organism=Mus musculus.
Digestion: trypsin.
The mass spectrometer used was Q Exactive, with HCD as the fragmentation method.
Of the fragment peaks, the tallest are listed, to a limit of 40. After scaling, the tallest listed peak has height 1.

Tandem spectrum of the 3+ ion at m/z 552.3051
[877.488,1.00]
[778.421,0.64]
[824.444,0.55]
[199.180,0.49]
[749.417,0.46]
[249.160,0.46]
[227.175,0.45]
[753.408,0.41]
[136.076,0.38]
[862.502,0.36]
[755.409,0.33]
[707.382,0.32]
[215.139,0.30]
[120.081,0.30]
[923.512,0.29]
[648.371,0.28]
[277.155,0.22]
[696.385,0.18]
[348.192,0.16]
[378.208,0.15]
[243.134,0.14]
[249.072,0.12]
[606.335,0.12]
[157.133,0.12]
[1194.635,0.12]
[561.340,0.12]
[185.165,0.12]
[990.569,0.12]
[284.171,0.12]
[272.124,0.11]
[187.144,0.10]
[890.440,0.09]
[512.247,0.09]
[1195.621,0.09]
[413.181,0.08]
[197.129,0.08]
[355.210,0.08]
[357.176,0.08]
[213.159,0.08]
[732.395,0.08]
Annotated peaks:
ion	m/z
y(2) +HK	284.171
y(3) +A	355.210
y(6) +PML	696.385
y(7) +G	753.408
y(8) +A	824.444
y(9) +V	923.512
y(12) +GDV	1194.635
b(2) +IY	277.155
b(3) +A	348.192
b(7)	732.395
a(2)	249.160
int GDV	272.124
int AIGD	357.176
imm(Y)	136.076
Best hit: IYAIGDVVAGPMLAHK, 99%
Modifications: none
Monoisotopic mass: 1653.8912 Da
Share of listed intensity explained: 33%
Backbone bonds with an ion: 9 of 15
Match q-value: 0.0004
Species: Mus musculus